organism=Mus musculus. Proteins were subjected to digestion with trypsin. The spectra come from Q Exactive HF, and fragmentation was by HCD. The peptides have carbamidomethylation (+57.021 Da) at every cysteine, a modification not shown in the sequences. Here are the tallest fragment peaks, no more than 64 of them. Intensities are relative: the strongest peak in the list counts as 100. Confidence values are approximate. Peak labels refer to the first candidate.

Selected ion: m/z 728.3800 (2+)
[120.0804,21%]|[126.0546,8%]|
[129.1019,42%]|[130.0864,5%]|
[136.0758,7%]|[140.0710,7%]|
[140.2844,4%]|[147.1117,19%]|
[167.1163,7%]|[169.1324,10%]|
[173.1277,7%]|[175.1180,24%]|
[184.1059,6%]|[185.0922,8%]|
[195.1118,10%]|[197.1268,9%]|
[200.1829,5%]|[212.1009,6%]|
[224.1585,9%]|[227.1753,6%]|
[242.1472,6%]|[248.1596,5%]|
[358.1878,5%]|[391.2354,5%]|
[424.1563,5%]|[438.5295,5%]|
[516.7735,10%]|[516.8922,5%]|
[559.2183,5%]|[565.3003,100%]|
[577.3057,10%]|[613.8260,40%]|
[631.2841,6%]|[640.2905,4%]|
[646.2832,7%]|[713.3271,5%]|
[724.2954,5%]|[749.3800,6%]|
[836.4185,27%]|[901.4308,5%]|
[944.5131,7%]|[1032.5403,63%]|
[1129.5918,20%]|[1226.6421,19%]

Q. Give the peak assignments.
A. y1 at 175.1180 | y5 at 577.3057 | y8 at 836.4185 | y10 at 1032.5403 | y10²⁺ at 516.7735 | y11 at 1129.5918 | y11²⁺ at 565.3003 | y12 at 1226.6421 | y12²⁺ at 613.8260 | b2-H2O at 212.1009 | internal-PP-CO at 167.1163 | internal-PV-CO at 169.1324 | internal-PP at 195.1118 | internal-PV at 197.1268 | imm(F) at 120.0804

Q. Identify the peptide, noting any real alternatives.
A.
1) QTPPPVSATPGTFR (high, 99%)